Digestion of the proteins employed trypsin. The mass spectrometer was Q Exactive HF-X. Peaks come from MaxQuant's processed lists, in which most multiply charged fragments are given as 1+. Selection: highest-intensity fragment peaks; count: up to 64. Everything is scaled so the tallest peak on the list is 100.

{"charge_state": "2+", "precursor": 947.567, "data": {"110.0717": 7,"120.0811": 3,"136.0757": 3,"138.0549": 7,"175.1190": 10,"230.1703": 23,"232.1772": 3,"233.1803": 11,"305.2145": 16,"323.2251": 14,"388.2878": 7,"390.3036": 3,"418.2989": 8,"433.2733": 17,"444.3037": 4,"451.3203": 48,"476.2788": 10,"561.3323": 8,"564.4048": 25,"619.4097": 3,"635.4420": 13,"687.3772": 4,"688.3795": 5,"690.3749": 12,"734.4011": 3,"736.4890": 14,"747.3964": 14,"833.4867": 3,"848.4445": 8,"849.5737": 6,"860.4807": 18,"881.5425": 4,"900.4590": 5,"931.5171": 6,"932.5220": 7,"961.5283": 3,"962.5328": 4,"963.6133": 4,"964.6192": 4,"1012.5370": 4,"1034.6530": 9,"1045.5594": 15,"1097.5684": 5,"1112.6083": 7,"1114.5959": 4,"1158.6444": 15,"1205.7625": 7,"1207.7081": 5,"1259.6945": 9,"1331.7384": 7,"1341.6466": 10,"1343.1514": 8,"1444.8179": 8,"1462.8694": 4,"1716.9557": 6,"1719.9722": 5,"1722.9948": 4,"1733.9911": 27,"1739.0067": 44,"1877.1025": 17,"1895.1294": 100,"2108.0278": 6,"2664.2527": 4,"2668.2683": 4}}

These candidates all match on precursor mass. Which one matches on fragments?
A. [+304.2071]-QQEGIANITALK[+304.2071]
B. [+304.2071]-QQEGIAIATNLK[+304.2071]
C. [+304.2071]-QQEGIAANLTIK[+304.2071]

Final answer: A, [+304.2071]-QQEGIANITALK[+304.2071]. Counting the matched b and y ions gives 16 for A, 10 for B and 10 for C.

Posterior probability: 99%
Assignments:
451.3203 y1
564.4048 y2
860.4807 b5
433.2733 b1
305.2145 tag ion
1045.5594 b7
1158.6444 b8
747.3964 b4
736.4890 y4
635.4420 y3
690.3749 b3
1034.6530 y7
1259.6945 b9
561.3323 b2
932.5220 b6 isotope
931.5171 b6
849.5737 y5
964.6192 y6 isotope
963.6133 y6